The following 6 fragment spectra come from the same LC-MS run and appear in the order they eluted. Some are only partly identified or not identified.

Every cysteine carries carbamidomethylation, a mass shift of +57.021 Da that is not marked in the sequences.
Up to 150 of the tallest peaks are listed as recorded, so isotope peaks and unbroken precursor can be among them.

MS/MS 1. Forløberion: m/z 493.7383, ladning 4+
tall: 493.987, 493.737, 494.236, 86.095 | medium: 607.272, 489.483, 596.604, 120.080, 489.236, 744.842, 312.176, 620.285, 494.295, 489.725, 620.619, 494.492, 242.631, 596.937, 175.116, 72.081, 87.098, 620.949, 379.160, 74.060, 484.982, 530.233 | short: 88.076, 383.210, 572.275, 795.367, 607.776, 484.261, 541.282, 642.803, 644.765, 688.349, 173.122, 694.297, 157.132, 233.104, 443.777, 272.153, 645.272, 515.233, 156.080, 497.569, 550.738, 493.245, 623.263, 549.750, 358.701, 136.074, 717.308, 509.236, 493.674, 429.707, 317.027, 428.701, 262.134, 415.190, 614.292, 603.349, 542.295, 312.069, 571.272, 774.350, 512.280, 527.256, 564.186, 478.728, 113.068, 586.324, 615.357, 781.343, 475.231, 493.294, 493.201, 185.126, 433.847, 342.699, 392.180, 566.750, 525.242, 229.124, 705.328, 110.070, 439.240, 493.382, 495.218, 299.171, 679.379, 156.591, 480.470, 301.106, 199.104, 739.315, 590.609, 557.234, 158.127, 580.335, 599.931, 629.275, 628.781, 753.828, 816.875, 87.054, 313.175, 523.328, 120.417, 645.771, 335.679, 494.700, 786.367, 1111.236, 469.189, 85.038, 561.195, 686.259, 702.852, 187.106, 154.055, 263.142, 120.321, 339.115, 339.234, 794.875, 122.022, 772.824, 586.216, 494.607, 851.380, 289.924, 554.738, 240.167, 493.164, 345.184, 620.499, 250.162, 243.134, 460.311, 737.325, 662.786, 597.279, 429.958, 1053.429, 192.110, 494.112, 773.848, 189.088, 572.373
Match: LASLAEVYVNDAFGTAHR with a calcium ion in place of two protons (+37.947 Da); the site is not settled - very likely, 90%
From protein: Phosphoglycerate kinase (L484_003013, W9QWX1)
Fragment assignments: imm. V (72.08), imm. T (74.06), imm. L/I (86.10), imm. N (87.05), imm. L/I 13C (87.10), imm. H (110.07), imm. F (120.08), imm. Y (136.07), y2²⁺ (156.59), a2 (157.13), y1 (175.12), b2 (185.13), y3²⁺ (192.11), y4²⁺ (242.63), y4²⁺ 13C (243.13), y5-H2O²⁺ (262.13), b3 (272.15), y2 (312.18), y6-H2O²⁺ (335.68), y3 (383.21), EVY internal (392.18), y4 (484.26), parent-H2O⁴⁺ (489.24), parent-NH3⁴⁺ (489.48), y5 (541.28), y16³⁺ (596.60), y16³⁺ 13C (596.94), y17³⁺ (620.29), y17³⁺ 13C (620.62), y17³⁺ 13C2 (620.95), y11²⁺ (644.77), y11²⁺ 13C (645.27), y11²⁺ 13C2 (645.77), y6 (688.35), y12²⁺ (694.30)

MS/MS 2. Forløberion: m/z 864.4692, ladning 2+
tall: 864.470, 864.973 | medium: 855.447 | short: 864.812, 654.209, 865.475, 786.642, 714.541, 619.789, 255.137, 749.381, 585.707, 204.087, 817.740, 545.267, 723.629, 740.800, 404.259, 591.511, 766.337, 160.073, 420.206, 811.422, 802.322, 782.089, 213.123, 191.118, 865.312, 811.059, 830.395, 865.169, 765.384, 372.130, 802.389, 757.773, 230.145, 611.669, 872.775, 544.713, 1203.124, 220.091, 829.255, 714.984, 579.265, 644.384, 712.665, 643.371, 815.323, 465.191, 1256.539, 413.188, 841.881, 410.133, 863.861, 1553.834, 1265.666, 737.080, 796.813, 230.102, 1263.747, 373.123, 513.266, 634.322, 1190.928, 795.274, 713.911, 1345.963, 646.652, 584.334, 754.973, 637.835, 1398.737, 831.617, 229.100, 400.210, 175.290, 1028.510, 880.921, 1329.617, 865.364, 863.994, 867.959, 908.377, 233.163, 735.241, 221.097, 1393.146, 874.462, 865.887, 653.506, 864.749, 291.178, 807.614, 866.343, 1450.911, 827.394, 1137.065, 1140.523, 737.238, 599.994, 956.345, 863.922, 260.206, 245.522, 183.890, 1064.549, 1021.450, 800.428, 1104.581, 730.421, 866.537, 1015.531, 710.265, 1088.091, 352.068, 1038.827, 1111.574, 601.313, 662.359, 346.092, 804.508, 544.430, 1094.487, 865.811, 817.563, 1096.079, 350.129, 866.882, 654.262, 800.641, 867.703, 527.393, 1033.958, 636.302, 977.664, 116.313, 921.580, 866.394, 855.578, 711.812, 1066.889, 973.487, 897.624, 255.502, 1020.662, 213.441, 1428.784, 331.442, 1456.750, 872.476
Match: no confident match

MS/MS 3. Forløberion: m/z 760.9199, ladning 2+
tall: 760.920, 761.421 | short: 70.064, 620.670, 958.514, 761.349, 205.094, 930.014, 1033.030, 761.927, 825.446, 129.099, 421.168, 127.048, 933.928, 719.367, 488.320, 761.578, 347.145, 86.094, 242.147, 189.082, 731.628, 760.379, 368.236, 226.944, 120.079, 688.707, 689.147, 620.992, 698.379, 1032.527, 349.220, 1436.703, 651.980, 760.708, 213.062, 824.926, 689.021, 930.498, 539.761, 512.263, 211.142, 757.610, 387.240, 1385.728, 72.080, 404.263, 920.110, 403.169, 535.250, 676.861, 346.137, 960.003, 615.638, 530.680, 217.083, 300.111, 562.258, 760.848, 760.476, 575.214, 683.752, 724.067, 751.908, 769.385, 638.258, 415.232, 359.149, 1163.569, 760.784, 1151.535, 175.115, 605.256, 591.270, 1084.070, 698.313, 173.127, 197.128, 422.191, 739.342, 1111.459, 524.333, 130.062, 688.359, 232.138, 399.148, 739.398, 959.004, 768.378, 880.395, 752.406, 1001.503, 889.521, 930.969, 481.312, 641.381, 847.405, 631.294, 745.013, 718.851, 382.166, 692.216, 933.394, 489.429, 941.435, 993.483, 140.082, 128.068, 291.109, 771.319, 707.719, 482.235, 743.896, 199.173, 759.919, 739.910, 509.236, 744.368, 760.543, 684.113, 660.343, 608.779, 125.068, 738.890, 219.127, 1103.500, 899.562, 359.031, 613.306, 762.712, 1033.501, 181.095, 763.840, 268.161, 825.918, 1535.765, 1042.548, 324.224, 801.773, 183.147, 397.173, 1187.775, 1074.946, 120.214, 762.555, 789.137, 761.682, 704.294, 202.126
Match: no peptide assigned

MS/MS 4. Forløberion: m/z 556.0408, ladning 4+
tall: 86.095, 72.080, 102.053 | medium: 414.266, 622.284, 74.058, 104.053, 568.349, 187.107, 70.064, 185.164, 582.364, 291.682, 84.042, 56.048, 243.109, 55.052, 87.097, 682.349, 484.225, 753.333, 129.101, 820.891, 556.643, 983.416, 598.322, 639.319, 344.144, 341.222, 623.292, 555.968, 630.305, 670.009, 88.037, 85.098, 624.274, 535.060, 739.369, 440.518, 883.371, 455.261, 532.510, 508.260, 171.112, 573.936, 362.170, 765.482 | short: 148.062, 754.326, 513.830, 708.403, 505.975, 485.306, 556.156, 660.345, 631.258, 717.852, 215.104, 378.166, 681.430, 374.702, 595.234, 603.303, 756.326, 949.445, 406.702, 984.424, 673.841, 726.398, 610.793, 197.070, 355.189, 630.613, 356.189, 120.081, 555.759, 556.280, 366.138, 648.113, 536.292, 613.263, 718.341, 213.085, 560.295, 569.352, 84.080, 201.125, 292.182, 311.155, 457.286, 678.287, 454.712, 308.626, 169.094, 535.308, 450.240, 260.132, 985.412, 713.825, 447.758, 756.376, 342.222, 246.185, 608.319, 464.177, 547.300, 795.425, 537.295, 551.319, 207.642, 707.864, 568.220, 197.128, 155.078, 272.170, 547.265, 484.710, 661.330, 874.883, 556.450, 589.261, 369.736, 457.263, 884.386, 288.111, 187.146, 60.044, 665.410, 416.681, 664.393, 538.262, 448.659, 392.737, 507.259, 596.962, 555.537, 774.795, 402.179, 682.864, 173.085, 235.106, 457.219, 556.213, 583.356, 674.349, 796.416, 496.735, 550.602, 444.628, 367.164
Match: VDTNSNLFTTVTVDEPAPGLK via the M+3 peak - toss-up, 55%
Fragment assignments: imm. S (60.04), imm. P (70.06), imm. V (72.08), imm. E-H2O (84.04), imm. K-NH3 (84.08), imm. L/I (86.10), imm. L/I 13C (87.10), imm. F (120.08), y1-H2O (129.10), a2 (187.11), y4²⁺ (207.64), b2 (215.10), y6²⁺ (291.68), y6²⁺ 13C (292.18), VDE internal (344.14), y4 (414.27), y5 (485.31), y6 (582.36), b6-H2O (613.26), b6 (631.26)

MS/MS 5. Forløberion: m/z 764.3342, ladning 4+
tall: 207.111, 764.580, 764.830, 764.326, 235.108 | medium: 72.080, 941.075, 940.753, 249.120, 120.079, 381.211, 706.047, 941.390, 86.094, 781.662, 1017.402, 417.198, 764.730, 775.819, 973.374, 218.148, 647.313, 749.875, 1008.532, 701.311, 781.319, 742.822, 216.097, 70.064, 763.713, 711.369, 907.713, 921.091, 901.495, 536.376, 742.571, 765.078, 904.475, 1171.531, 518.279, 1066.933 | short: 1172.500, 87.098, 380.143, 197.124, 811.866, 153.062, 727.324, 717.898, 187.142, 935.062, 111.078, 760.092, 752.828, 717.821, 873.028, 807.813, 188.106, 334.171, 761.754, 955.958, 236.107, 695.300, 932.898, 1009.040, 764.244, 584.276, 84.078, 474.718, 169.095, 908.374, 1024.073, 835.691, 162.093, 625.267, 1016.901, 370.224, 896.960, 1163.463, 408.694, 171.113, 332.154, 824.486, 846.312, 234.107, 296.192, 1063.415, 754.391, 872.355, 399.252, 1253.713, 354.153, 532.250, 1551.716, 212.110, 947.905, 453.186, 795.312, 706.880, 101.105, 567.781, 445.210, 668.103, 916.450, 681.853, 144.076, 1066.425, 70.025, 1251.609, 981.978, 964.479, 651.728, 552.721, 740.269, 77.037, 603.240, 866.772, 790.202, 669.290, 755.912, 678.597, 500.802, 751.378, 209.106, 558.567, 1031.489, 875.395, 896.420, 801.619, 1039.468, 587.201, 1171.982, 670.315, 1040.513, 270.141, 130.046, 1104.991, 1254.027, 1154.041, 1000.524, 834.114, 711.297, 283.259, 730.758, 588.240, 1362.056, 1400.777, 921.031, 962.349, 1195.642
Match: SFVSEYPIVSIEDPFDQDDWEHYAK plus a potassium ion in place of a proton (+37.956 Da), site not determined - very likely, 90%
From protein: phosphopyruvate hydratase (L484_003561, W9RDF9)
Fragment assignments: imm. P (70.06), imm. V (72.08), imm. L/I (86.09), imm. K (101.11), imm. F (120.08), a2 (207.11), y2 (218.15), b2 (235.11), b3 (334.17), SEY internal (380.14), y3 (381.21), y6-NH3²⁺ (408.69), y6²⁺ (417.20), WEH internal (453.19), y7²⁺ (474.72), y4 (518.28), b5-H2O (532.25), PFDQD internal (603.24), y5 (647.31), b6-H2O (695.30), y17³⁺ (711.30), y24⁴⁺ (742.57), y24⁴⁺ 13C (742.82), parent⁴⁺ (764.33), parent⁴⁺ 13C (764.58), parent⁴⁺ 13C2 (764.83), parent⁴⁺ 13C3 (765.08), y12²⁺ (775.82), y19³⁺ (781.32), y20³⁺ (835.69), y22³⁺ (907.71), y23³⁺ (940.75), y15²⁺ (973.37), y16²⁺ (1016.90), y16²⁺ 13C (1017.40), y17²⁺ (1066.43), y17²⁺ 13C (1066.93)

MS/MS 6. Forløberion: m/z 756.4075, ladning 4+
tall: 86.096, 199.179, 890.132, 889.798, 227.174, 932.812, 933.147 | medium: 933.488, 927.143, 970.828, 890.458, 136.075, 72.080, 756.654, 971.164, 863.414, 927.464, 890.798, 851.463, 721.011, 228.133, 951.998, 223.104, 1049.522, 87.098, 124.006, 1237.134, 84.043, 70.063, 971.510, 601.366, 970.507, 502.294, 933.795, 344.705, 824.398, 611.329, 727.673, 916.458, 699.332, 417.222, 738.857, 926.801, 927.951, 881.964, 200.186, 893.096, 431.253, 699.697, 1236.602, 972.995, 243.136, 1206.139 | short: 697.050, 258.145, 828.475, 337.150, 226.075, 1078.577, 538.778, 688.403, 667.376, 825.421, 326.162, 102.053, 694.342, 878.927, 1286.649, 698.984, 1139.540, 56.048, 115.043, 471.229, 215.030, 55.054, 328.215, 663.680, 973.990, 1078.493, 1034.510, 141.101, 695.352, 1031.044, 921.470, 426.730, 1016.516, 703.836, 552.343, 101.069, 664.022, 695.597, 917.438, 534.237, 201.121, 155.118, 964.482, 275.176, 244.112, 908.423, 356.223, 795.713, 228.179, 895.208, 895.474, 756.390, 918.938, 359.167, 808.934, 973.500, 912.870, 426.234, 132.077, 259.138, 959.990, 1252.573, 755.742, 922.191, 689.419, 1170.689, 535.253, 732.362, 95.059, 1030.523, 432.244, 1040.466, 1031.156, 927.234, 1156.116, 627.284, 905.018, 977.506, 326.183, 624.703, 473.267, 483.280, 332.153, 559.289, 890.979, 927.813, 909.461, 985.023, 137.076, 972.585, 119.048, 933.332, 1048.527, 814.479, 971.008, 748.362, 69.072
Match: LLEPVYLVEIQAPEQALGGIYSVLNQK plus a calcium ion in place of two protons (+37.947 Da), site not determined - toss-up, 40%
Fragment assignments: imm. P (70.06), imm. V (72.08), imm. E-H2O (84.04), imm. L/I (86.10), imm. L/I 13C (87.10), imm. Q (101.07), imm. Y (136.08), imm. Y 13C (137.08), a2 (199.18), b2 (227.17), LGG internal (228.13), b2 13C (228.18), y4-NH3²⁺ (243.14), y2-NH3 (258.15), y2 (275.18), y6²⁺ (344.71), b3 (356.22), y7-H2O²⁺ (417.22), y7²⁺ (426.23), y4 (502.29), b5 (552.34), y5 (601.37), y6 (688.40), b7 (828.48), y7 (851.46), y16²⁺ (863.41), y17-NH3²⁺ (918.94), y17²⁺ (927.46), y19²⁺ (1048.53), y10 (1078.58)

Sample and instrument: This sample is of Morus alba origin. Morus alba cell suspension cultures were elicited with methyl-beta-cyclodextrin plus methyl jasmonate to study stilbene biosynthesis. Elicited and control cultures were sampled over a time course, and label-free proteomics was run at 24, 48 and 72 hours alongside RNA-seq used to reannotate the genome. Conditions of this sample: material: suspension culture cells; extract: total protein, phenol extraction, tryptic digest; time: 72 h. Digestion protease: trypsin. Acquisition: CID on 6550 iFunnel Q-TOF LC/MS.